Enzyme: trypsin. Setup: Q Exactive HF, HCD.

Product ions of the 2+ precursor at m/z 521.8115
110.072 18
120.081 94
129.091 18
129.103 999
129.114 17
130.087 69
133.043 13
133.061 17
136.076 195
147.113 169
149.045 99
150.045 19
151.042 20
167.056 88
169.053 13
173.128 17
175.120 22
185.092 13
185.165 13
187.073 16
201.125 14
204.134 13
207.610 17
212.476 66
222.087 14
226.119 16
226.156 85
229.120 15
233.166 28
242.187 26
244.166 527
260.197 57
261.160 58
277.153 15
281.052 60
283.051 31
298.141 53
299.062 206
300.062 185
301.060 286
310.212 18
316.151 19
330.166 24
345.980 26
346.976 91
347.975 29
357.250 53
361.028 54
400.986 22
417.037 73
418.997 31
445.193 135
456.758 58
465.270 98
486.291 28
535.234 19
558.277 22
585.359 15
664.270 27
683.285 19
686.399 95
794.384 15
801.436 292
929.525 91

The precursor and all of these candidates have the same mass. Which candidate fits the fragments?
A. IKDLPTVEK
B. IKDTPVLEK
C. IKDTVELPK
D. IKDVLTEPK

Pick C, IKDTVELPK. b and y ions with a match: 6 for A, 7 for B, 9 for C and 7 for D.

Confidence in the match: 99%
Peaks accounted for:
147.113: y1
244.166: y2
357.250: y3
486.291: y4
585.359: y5
801.436: y7
929.525: y8
465.270: y8²⁺
242.187: b2
129.103: y1-H2O
130.087: y1-NH3
226.156: y2-H2O
456.758: y8-NH3²⁺
298.141: int. DTV-H2O
316.151: int. DTV
330.166: int. TVE
445.193: int. DTVE